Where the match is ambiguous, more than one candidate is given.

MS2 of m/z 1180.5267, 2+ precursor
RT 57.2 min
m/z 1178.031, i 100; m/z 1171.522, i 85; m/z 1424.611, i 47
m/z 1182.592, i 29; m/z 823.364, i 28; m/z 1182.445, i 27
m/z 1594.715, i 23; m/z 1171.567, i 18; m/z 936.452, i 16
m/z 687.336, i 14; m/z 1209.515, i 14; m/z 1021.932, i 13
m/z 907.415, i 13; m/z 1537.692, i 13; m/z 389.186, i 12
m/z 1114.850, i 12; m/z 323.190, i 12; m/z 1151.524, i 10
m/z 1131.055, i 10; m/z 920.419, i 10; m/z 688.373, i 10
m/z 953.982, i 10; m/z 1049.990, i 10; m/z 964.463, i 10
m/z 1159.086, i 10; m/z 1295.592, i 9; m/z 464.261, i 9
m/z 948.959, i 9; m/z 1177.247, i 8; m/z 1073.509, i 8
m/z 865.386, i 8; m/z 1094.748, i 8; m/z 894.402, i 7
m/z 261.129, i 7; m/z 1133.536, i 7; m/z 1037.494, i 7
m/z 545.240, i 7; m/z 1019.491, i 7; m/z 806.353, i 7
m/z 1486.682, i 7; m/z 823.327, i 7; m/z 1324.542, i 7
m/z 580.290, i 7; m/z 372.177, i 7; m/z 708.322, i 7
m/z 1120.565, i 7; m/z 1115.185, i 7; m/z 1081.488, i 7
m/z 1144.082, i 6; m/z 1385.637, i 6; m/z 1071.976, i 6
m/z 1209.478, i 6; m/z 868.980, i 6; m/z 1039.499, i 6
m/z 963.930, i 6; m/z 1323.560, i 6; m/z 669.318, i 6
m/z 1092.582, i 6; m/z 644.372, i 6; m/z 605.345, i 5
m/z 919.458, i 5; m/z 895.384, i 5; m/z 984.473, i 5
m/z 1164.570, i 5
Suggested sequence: FAVDEGFGLTNSGGNADEDAAFR (confidence 0.99)
PTMs: none
Molecular formula: C101H146N28O38
Theoretical neutral mass: 2359.0353 Da
Error: +1.5 ppm
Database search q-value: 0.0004
Specificity: one end was not made by the enzyme
Assignments: {"y4": 464.26, "y6": 708.32, "b8": 823.36, "y8": 894.40, "b9": 936.45, "b10-H2O": 1019.49, "y20++": 1021.93, "b10": 1037.49, "b11-H2O": 1133.54, "b11": 1151.52, "precursor-H2O++": 1171.52, "y12": 1209.52, "b13": 1295.59, "y13": 1323.56, "y14": 1424.61, "b16": 1537.69, "y16": 1594.72}

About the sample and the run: The sample under study is from Arabidopsis thaliana. Experimental condition: extract: IgG bead affinity purification, in-gel tryptic digest. Digest: trypsin. Acquisition instrument: maXis.